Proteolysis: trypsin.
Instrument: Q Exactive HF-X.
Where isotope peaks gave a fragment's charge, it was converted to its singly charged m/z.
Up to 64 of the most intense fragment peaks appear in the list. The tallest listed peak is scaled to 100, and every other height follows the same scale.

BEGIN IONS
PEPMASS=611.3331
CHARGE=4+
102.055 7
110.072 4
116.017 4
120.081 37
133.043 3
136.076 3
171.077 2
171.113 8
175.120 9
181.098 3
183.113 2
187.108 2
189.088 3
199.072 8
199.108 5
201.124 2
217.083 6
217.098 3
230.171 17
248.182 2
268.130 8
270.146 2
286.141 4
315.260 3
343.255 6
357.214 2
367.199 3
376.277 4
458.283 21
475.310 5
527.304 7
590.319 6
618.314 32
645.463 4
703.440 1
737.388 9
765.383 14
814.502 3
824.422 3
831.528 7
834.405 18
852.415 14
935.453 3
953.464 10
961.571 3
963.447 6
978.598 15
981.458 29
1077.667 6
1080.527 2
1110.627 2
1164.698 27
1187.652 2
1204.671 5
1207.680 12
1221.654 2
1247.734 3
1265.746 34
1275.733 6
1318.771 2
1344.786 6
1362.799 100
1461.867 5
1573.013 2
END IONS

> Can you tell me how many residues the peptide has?
17 residues in total.

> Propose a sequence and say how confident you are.
(tmt)-IDC(cam)FSEVPTSVFGEK(tmt)LR [almost certain, 99%]

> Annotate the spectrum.
102.055 imm. E; 120.081 imm. F; 133.043 imm. C(cam); 171.077 internal TS-H2O; 171.113 internal PT-CO; 175.120 y1+; 181.098 internal PT-H2O; 187.108 internal SV; 189.088 internal TS; 199.072 internal SE-H2O; 199.108 internal PT; 217.083 internal SE; 230.171 tag ion; 268.130 internal PTS-H2O; 286.141 internal PTS; 315.260 a1+; 343.255 b1+; 458.283 b2+; 590.319 a3+; 618.314 b3+; 645.463 y3+; 737.388 a4+; 765.383 b4+; 814.502 y5-NH3+; 824.422 a5+; 831.528 y5+; 834.405 b5-H2O+; 852.415 b5+; 953.464 a6+; 961.571 y6-NH3+; 963.447 b6-H2O+; 978.598 y6+; 981.458 b6+; 1077.667 y7+; 1080.527 b7+; 1164.698 y8+; 1247.734 y9-H2O+; 1265.746 y9+; 1344.786 y10-H2O+; 1362.799 y10+; 1461.867 y11+